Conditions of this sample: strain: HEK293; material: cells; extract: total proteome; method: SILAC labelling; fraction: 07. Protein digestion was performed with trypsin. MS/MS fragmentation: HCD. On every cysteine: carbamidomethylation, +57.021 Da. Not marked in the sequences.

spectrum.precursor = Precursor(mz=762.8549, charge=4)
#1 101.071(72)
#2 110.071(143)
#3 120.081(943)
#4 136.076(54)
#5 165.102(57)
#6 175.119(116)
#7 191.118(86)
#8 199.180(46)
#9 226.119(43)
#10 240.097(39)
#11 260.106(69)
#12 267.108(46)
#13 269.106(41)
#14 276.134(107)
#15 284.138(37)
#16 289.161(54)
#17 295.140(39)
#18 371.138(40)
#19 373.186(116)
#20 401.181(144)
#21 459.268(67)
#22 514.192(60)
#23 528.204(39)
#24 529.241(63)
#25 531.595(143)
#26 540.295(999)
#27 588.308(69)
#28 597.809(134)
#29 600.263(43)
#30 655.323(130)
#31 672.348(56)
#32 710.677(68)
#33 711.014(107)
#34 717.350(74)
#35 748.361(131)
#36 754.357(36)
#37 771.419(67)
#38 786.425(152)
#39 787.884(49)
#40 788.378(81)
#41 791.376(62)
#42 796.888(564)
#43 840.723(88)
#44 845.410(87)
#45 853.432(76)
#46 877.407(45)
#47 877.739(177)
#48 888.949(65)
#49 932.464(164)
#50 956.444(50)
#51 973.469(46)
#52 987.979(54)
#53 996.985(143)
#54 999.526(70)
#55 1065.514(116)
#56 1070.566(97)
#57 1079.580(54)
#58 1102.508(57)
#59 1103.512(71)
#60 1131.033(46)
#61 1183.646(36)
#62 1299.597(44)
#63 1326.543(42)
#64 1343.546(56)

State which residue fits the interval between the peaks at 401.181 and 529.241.
The match is glutamine (Q): gap 128.060, residue mass 128.059.

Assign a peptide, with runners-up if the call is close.
(pyro)-QAAFQMQMHESALPWDDHRPQVTWR (confidence 0.99)

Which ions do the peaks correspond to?
y1+ 175.119; y6+ 786.425; y8+ 1079.580; y8++ 540.295; y9++ 597.809; y10++ 655.323; y11++ 748.361; y12++ 796.888; y12+++ 531.595; y13++ 853.432; y14++ 888.949; y15++ 932.464; y16++ 996.985; y17++ 1065.514; y17+++ 710.677; y18++ 1131.033; y18+++ 754.357; y20+++ 840.723; b4+ 401.181; b5+ 529.241; b12+ 1343.546; y5-NH3+ 672.348; y12-H2O++ 787.884; y12-NH3++ 788.378; y16-H2O++ 987.979; a3+ 226.119; a4+ 373.186; QM internal 260.106; HE internal 267.108; MH internal 269.106; FQ internal 276.134; PW internal 284.138; PWDD internal 514.192; MQMH internal 528.204; imm(Q) 101.071; imm(H) 110.071; imm(F) 120.081; y17+++ M+1 711.014

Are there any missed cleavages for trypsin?
It has none.

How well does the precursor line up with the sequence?
Compared with the calculated m/z (762.8553), the error amounts to -0.5 ppm.